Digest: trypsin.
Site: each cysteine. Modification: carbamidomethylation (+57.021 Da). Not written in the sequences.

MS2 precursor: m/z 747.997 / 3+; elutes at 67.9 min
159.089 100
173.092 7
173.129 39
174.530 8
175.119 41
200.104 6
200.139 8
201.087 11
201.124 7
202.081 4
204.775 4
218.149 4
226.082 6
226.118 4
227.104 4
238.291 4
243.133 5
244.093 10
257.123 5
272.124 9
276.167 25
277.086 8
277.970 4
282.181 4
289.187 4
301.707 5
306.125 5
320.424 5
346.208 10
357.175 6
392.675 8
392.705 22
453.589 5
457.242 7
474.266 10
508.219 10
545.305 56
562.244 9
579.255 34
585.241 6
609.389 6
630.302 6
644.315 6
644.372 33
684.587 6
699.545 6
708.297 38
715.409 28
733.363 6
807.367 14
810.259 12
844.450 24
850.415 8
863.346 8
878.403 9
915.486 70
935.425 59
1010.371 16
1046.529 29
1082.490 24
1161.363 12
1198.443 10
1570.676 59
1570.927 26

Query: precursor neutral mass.
First m/z − 1.00728, then × 3: 2240.969 Da.

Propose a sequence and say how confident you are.
TVCGGGAMEM(+15.99)WMAEAVAQGAAK [strong, 85%] / TVCGGGAM(+15.99)EMWMAEAVAQGAAK [very weak, 10%]

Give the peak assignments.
[(159.089, "W immonium"), (915.486, "y10"), (545.305, "y6"), (173.129, "a2"), (644.372, "y7"), (1046.529, "y11"), (715.409, "y8"), (844.450, "y9"), (1010.371, "b10"), (201.087, "int. AE"), (474.266, "y5"), (346.208, "y4"), (272.124, "int. AEA"), (277.086, "int. EM(+15.99)"), (863.346, "b9"), (200.139, "y2-H2O"), (201.124, "b2"), (457.242, "y5-NH3"), (173.092, "int. AE-CO"), (200.104, "int. AQ"), (585.241, "b7-H2O"), (257.123, "int. AQG"), (289.187, "y3"), (218.149, "y2")]

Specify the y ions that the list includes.
y2, y3, y4, y5, y6, y7, y8, y9, y10 and y11.

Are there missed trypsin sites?
None were missed.